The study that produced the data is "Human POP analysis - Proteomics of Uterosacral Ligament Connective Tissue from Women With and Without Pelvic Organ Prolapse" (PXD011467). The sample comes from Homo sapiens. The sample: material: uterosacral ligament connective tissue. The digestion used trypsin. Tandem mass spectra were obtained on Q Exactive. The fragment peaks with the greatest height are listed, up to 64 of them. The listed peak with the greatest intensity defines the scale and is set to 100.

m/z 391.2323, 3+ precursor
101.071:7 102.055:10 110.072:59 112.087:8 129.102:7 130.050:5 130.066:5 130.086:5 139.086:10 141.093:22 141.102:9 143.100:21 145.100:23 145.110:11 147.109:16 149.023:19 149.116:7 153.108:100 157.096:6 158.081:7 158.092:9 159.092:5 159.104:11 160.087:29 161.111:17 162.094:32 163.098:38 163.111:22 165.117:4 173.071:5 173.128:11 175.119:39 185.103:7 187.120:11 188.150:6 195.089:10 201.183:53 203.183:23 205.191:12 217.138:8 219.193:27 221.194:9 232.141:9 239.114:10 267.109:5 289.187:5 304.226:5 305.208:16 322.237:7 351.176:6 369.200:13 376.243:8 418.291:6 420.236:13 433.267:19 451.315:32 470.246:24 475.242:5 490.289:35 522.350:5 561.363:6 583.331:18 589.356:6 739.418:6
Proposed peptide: [iTRAQ8plex]-QGVLTHGR
Assignment confidence: 99%
Molecular formula: C43[13C]7H86N17[15N]O14 | Theoretical neutral mass: 1170.6776 Da | Intensity explained: 26% | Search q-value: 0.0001 | Observed mass: 1170.675 Da | Residues the ladder does not order: none
Ions assigned: 110.072: imm(H), 175.119: y1, 490.289: b2, 470.246: y4, 433.267: b1, 583.331: y5, 369.200: y3, 232.141: y2, 158.092: y1-17, 112.087: imm(R-17), 185.103: y3^2, 101.071: imm(Q), 739.418: y7, 589.356: b3, 561.363: a3